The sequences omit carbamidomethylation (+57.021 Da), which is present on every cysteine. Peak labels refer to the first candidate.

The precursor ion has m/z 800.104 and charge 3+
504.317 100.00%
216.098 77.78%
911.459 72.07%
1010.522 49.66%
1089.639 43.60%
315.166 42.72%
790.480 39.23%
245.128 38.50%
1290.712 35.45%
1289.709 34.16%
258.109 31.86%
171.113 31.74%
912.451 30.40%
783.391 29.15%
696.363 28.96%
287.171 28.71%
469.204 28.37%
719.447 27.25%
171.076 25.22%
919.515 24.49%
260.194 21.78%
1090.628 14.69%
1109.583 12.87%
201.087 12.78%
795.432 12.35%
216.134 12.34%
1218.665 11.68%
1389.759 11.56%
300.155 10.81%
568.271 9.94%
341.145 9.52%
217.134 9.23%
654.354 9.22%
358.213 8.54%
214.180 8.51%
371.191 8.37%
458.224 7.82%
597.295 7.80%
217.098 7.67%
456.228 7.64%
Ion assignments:
260.194 y2
504.317 y4
719.447 y6
790.480 y7
919.515 y8
1089.639 y10
1218.665 y11
1289.709 y12
216.098 b3
315.166 b4
654.354 b7
783.391 b8
911.459 b9
456.228 b9 2+
1010.522 b10
1109.583 b11
287.171 a4
171.113 int. AV
201.087 int. AE
216.134 int. SK
217.134 int. PF-CO
245.128 int. PF
258.109 int. EQ
300.155 int. VAE
341.145 int. PNE
358.213 int. PFI
371.191 int. AEGL
469.204 int. PNEQ
568.271 int. PNEQV
1290.712 y12 M+1
Potential peptides:
1. SGAVKPNEQVVAEGLEASKPFIK [0.99]
Modifications: none; Elemental formula: C107H176N28O34; Calculated monoisotopic mass: 2397.2904 Da; Share of listed intensity explained: 85%; Cleavages seen: 14 of 22; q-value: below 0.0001; Observed mass: 2397.290 Da; Order taken from the database: S1-A3, K5-N7, G14-L15, S18-K19, P20-F21, I22-K23

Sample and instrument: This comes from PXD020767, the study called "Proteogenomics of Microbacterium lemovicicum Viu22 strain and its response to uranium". The analysed material came from Microbacterium sp. LEw-1055. Sample conditions: strain: Viu22. Peptides were generated by digestion with trypsin. Data acquired on Q Exactive HF.